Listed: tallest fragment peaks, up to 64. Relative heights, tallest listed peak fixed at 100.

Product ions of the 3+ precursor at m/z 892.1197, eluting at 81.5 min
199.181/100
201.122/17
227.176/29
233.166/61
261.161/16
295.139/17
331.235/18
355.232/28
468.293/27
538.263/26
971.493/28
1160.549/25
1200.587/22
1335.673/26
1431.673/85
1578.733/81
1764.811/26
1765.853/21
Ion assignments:
| m/z | ion |
|---|---|
| 331.235 | y3 |
| 468.293 | y4 |
| 971.493 | y8 |
| 1200.587 | y10 |
| 1431.673 | y13 |
| 1578.733 | y14 |
| 1160.549 | y22 2+ |
| 227.176 | b2 |
| 355.232 | b3 |
| 199.181 | a2 |
Hits: {"LIQPSQGSVSVFGSSTQSEWTHALK": "90%"}
Modifications: none; Chemical formula: C118H184N32O39; Error: -1.0 ppm; Intensity explained: 68%; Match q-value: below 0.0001; Observed mass: 2673.337 Da

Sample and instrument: The analysed material came from Streptococcus mutans serotype C. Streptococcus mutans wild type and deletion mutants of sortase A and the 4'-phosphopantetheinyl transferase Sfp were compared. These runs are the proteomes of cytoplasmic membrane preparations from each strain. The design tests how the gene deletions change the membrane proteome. Sample details: material: cytoplasmic membrane; medium: Terleckyj defined medium; genotype: sfp deletion. The digesting enzyme was trypsin. The instrument in this experiment was Q Exactive HF.